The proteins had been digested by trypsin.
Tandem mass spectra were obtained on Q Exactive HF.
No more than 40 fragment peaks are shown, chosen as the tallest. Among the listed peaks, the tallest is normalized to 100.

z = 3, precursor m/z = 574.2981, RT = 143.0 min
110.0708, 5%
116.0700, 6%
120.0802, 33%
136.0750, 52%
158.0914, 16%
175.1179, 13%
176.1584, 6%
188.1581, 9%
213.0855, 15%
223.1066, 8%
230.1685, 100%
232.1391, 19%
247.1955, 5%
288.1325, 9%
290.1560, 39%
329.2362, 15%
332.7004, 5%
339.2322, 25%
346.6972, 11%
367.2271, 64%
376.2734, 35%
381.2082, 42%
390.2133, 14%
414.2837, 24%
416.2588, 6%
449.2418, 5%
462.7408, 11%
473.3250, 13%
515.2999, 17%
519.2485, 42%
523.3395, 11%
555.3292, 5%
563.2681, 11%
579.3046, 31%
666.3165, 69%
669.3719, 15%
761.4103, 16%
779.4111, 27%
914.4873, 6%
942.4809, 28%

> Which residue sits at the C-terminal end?
It is arginine (R).

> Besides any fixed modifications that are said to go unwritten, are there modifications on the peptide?
Yes. Modification(s): a TMT 6/10/11-plex tag on the N-terminus.

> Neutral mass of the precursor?
With 1.00728 as the proton mass, (m/z − 1.00728) × 3 = 1719.872 Da.

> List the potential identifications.
(tmt)-HPDISYIFGTEGR (prob. 0.99)

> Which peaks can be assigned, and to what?
imm(H) 110.0708, imm(F) 120.0802, imm(Y) 136.0750, y_1-NH3 158.0914, y_1 175.1179, internal PD 213.0855, y_4-NH3++ 223.1066, tag ion 230.1685, y_2 232.1391, b_3++ 290.1560, a_1 339.2322, b_4++ 346.6972, b_1 367.2271, b_5-H2O++ 381.2082, b_5++ 390.2133, b_6-H2O++ 462.7408, y_5 519.2485, b_3 579.3046, y_6 666.3165, b_5-H2O 761.4103, a_6 914.4873, b_6 942.4809

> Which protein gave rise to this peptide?
Nuclear pore complex protein Nup107 (Nup107, P52590, Rattus norvegicus), residues 73 to 85.

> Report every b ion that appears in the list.
b1, b3, b4, b5 and b6.

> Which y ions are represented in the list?
y1, y2, y5 and y6.